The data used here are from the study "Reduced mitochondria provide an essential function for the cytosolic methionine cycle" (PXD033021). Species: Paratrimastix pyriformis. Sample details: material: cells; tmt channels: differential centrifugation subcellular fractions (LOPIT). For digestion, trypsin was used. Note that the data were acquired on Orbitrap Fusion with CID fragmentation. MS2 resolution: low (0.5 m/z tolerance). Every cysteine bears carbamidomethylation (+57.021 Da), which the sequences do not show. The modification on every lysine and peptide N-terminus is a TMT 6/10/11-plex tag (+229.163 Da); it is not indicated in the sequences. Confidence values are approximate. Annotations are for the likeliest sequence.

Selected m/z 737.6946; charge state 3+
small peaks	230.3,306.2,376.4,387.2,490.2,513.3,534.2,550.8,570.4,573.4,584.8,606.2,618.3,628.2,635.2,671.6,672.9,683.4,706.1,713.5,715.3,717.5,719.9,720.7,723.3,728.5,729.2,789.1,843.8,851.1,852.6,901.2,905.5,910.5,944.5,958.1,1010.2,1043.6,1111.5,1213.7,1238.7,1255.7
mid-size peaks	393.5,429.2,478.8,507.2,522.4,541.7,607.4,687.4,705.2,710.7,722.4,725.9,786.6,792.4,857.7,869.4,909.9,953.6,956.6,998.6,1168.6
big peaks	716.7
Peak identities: 306.2 -> y2, 393.5 -> y3, 507.2 -> y4, 635.2 -> y5, 722.4 -> y6, 869.4 -> y7, 998.6 -> y8, 1111.5 -> y9, 1168.6 -> y10, 584.8 -> y10^2, 1255.7 -> y11, 628.2 -> y11^2, 713.5 -> y13^2, 573.4 -> b4, 687.4 -> b6, 786.6 -> b7, 857.7 -> b8, 429.2 -> b8^2, 956.6 -> b9, 478.8 -> b9^2, 1043.6 -> b10, 522.4 -> b10^2, 1213.7 -> b12, 607.4 -> b12^2, 789.1 -> b15^2, 909.9 -> b17^2, 953.6 -> b18^2, 490.2 -> y4-NH3, 618.3 -> y5-NH3, 1238.7 -> y11-NH3, 513.3 -> b10-H2O^2, 901.2 -> b17-H2O^2, 944.5 -> b18-H2O^2, 1010.2 -> b19-H2O^2, 723.3 -> y6 isotope
Possible peptides:
  ASNAGGVAVSGLEM[Oxidation]SQNSMR: 99%
Calculated monoisotopic mass: 2210.0623 Da | Precursor mass error: -0.1 ppm | Intensity explained: 61% | Measured neutral mass: 2210.062 Da